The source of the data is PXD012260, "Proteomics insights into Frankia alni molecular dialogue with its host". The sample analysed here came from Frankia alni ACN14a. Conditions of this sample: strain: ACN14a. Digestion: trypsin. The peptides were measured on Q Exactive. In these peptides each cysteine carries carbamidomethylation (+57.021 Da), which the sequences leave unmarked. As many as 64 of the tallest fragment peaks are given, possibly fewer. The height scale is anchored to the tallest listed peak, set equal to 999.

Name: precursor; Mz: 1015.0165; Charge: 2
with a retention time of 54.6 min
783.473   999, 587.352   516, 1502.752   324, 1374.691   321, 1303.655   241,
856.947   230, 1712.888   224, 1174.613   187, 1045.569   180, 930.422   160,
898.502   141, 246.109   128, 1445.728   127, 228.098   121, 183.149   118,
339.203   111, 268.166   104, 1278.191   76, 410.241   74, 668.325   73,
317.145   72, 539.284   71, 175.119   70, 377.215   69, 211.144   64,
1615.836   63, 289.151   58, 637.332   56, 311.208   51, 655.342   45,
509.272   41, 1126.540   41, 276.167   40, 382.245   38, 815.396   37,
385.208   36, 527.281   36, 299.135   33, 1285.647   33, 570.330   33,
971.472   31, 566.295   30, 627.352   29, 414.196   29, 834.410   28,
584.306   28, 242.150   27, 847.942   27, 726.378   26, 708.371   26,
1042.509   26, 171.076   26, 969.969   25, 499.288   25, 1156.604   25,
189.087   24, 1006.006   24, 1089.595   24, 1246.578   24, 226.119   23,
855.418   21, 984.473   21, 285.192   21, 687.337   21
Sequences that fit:
1. TSGAPLGAAEEFDPVPLTTR 0.99
Theoretical neutral mass: 2028.0164 Da | Share of listed intensity explained: 88% | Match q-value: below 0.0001 | Observed mass: 2028.018 Da
Annotated peaks:
ion	m/z
y7+	783.473
y5+	587.352
y14+	1502.752
y12+	1374.691
y11+	1303.655
y16++	856.947
y16+	1712.888
y10+	1174.613
y9+	1045.569
y8+	898.502
b3+	246.109
y13+	1445.728
b3-H2O+	228.098
PL-CO internal	183.149
GAPL internal	339.203
PLG internal	268.166
PLGAA internal	410.241
b4+	317.145
PLGAAE internal	539.284
y1+	175.119
y3+	377.215
PL internal	211.144
y15+	1615.836
a4+	289.151
b8-H2O+	637.332
b8+	655.342
b6-H2O+	509.272
y2+	276.167
b6+	527.281
b4-H2O+	299.135
y11-H2O+	1285.647
y5-NH3+	570.330
b7-H2O+	566.295
b5+	414.196
b7+	584.306
LGA internal	242.150
y16-H2O++	847.942
b9+	726.378
b9-H2O+	708.371
b2-H2O+	171.076
a6+	499.288
y10-H2O+	1156.604
b2+	189.087
prec-H2O++	1006.006
GAP internal	226.119
b10+	855.418
b11+	984.473